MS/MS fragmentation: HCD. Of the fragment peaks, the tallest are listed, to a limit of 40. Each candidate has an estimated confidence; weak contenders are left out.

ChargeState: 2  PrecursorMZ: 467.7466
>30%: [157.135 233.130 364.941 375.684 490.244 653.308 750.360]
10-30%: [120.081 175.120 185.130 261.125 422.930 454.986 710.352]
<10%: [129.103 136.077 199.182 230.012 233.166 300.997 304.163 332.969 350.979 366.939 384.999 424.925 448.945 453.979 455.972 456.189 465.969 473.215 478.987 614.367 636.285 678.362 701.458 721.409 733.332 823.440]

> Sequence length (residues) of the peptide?
The peptide is 7 residues long.

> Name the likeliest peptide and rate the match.
ALPYWER, confident

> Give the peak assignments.
y_1 = 175.120, y_2 = 304.163, y_3 = 490.244, y_4 = 653.308, y_5 = 750.360, y_5²⁺ = 375.684, b_2 = 185.130, y_3-NH3 = 473.215, y_4-NH3 = 636.285, y_5-NH3 = 733.332, a_2 = 157.135, int PY-CO = 233.130, int PY = 261.125, Y immonium = 136.077

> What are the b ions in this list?
b2.

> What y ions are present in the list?
y1, y2, y3, y4 and y5.